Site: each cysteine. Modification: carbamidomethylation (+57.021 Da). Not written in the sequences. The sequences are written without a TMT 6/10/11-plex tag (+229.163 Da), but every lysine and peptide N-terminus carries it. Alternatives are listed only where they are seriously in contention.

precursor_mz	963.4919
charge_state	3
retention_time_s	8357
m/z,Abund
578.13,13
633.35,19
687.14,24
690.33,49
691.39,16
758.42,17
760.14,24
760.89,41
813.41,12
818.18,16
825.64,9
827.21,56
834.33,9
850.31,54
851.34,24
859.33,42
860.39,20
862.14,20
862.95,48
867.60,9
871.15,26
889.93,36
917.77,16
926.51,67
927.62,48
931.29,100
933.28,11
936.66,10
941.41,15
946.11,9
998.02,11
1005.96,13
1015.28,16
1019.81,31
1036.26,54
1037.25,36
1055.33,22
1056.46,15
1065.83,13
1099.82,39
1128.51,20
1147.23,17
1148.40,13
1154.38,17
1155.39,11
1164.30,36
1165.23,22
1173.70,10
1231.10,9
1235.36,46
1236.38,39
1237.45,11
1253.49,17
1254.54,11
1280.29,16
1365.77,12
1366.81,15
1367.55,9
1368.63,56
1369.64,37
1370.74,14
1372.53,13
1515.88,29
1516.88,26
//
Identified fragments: 633.35 y3; 690.33 y4; 850.31 y5; 1036.26 y6; 1164.30 y7; 1235.36 y8; 1372.53 y9; 760.14 y10++; 867.60 y12++; 1015.28 y15++; 1065.83 y16++; 1173.70 y18++; 1280.29 y20++; 859.33 b6; 1055.33 b8; 1154.38 b9; 1253.49 b10; 1368.63 b11; 1515.88 b12; 827.21 b13++; 862.95 b14++; 926.51 b15++; 1019.81 b16++; 1099.82 b17++; 758.42 b12++ or b5; 691.39 y4 isotope; 851.34 y5 isotope; 860.39 b6 isotope; 1037.25 y6 isotope; 1056.46 b8 isotope; 1155.39 b9 isotope; 1165.23 y7 isotope; 1236.38 y8 isotope; 1254.54 b10 isotope; 1369.64 b11 isotope; 1516.88 b12 isotope
Call: VVNSETPVVVDFHAQWCGPCK picked at isotope +1 0.65 / VVNSETPVVVDFHAQ(+0.98)WCGPCK 0.10 / VVN(+0.98)SETPVVVDFHAQWCGPCK 0.05

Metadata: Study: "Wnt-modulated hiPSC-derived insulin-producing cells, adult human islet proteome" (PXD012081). The origin of the sample is Homo sapiens. Sample conditions: run type: fraction series; material: hiPSC-derived pancreatic endocrine cells and adult pancreatic islets (mixed in TMT pool); extract: basic pH reversed-phase peptide fraction. The digesting enzyme was trypsin. Fragment spectra were generated by CID and measured on Orbitrap Fusion. Fragment m/z values are accurate only to about 0.5.